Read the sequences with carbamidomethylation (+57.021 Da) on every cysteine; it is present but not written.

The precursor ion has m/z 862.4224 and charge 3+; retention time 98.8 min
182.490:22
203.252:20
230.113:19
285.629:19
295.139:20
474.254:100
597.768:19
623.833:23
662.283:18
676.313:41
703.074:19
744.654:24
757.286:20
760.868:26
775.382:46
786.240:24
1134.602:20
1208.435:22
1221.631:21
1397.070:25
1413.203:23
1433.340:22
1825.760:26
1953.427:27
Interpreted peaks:
y4 474.25
y6 676.31
y7 775.38
y11 1221.63
b3 230.11
Assignment: TAGTAPSGAHTEPWTFVVVSDPETK, probability 60%
Measured neutral mass: 2584.245 Da

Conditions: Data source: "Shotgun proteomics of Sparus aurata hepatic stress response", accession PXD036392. Origin (species): Sparus aurata. Experimental condition: material: liver; trial: overcrowding; time: 54 days. Digestion was done with trypsin. Note that the instrument was Q Exactive.